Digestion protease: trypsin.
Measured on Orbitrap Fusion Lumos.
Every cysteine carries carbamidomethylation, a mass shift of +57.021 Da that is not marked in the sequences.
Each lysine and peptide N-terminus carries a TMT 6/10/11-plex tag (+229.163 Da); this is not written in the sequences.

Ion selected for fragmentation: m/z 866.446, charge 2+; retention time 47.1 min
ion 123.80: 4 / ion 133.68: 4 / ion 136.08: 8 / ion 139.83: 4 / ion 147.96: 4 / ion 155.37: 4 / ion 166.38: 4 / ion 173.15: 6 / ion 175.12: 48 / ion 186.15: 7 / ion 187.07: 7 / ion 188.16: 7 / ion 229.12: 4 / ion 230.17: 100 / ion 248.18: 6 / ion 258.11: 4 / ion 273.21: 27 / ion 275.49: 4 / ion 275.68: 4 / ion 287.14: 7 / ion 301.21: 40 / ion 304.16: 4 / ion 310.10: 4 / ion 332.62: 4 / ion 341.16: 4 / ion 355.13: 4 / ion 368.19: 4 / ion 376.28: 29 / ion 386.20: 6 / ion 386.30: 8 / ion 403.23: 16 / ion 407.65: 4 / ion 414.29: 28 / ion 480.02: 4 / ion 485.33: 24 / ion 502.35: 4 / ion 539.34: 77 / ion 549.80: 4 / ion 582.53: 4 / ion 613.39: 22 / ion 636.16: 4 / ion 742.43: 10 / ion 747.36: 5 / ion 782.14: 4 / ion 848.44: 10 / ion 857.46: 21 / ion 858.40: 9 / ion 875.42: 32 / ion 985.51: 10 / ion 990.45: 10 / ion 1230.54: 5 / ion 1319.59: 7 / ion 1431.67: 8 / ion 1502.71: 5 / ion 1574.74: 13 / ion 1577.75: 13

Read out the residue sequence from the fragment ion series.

The neutral mass of the precursor (m/z 866.446, 2+) is 1730.877 Da.

y series read C-terminus first; origin at water plus a proton (19.018):
y1 175.12: +156.10 = R
y2 304.16: +129.04 = E
y3 403.23: +99.07 = V
y ion 747.36: +344.13 = a stretch that the mass alone does not identify
y ion 875.42: +128.06 = Q
y ion 990.45: +115.03 = D
y ion 1431.67: +441.22 = a stretch that the mass alone does not identify
Mass difference, last y ion to MH+: 300.21 = A with the terminal +229.16

b-ion series, N-terminus onward, starting at 1.007 (a proton):
b1 301.21: +300.20 = A with the terminal +229.16
b2 414.29: +113.08 = L/I
b3 485.33: +71.04 = A
b4 613.39: +128.06 = Q
b5 742.43: +129.04 = E
b6 857.46: +115.03 = D
b7 985.51: +128.05 = Q

Together the steps give ALAQEDQ(344.13 Da)VER, with each open stretch written as its mass. Each L may be isoleucine.

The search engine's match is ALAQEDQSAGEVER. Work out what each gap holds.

344.13 = SAGE (calculated 344.133)
Peptide mass: 1730.864 Da (calculated).

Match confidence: almost certain, 99%
Peak assignments: 175.12 (y1), 187.07 (internal GE), 229.12 (internal EV), 230.17 (intact tag), 258.11 (internal QE), 273.21 (a1), 287.14 (y2-NH3), 301.21 (b1), 304.16 (y2), 386.20 (y3-NH3), 386.30 (a2), 403.23 (y3), 414.29 (b2), 485.33 (b3), 613.39 (b4), 742.43 (b5), 747.36 (y7), 857.46 (b6), 858.40 (y8-NH3), 875.42 (y8), 985.51 (b7), 990.45 (y9), 1431.67 (y13)